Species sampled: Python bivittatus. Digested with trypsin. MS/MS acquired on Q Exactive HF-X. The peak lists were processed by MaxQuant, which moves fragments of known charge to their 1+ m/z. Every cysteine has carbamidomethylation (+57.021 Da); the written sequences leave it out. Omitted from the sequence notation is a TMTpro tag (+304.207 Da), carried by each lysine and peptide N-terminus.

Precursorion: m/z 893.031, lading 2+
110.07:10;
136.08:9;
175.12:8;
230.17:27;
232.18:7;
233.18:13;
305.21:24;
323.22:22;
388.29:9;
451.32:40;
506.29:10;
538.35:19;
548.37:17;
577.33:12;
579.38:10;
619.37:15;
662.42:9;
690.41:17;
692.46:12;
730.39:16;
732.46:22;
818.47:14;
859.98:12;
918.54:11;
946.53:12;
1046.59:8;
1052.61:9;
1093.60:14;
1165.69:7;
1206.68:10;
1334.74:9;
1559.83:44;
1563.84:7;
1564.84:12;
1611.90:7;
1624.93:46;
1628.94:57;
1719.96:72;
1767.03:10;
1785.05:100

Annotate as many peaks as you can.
{"451.32": "y1 +K", "579.38": "y2 +Q", "692.46": "y3 +L", "577.33": "b3 +GNT", "690.41": "b4 +I", "818.47": "b5 +Q", "946.53": "b6 +Q", "1093.60": "b7 +F", "1206.68": "b8 +L", "1334.74": "b9 +Q", "662.42": "a4", "918.54": "a6", "1785.05": "parent", "305.21": "cleaved tag"}

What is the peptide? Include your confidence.
#1 GNTIQQFLQK | 99%